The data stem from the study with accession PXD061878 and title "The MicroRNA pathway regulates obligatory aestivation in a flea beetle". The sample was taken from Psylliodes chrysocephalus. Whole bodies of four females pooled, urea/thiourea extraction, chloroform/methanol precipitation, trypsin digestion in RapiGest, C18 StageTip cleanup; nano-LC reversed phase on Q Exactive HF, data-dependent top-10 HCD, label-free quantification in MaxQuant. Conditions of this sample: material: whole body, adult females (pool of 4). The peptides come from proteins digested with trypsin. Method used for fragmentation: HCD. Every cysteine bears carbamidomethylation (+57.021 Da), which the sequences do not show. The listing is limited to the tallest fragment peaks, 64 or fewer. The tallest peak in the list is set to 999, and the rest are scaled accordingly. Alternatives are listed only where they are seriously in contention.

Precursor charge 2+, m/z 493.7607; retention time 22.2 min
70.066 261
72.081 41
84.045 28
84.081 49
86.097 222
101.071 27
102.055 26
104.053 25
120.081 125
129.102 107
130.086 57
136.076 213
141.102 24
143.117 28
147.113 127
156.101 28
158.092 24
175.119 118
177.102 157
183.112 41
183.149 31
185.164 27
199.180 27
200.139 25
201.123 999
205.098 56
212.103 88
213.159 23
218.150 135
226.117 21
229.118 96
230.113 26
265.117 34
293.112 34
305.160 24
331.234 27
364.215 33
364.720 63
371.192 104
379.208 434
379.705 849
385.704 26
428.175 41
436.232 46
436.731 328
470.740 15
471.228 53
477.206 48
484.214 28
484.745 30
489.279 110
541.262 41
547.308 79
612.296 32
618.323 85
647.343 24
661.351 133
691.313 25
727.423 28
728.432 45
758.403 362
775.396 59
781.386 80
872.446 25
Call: DIPNSELAK
Estimated probability: 0.99
Calculated monoisotopic mass: 985.5080 Da; Precursor error: -1.2 ppm; Bond coverage: 6 of 8; From protein: Globin domain-containing protein (PSYICH_LOCUS9113, A0A9P0D2E2); Species: Psylliodes chrysocephalus
Ions assigned: [(147.113, "y1"), (218.150, "y2"), (331.234, "y3"), (547.308, "y5"), (661.351, "y6"), (758.403, "y7"), (379.705, "y7++"), (229.118, "b2"), (129.102, "y1-H2O"), (130.086, "y1-NH3"), (200.139, "y2-H2O"), (371.192, "y7-NH3++"), (201.123, "a2"), (212.103, "internal PN"), (428.175, "internal PNSE"), (541.262, "internal PNSEL"), (612.296, "internal PNSELA"), (70.066, "imm. P"), (84.045, "imm. E-H2O"), (84.081, "imm. K-NH3"), (86.097, "imm. L/I"), (102.055, "imm. E")]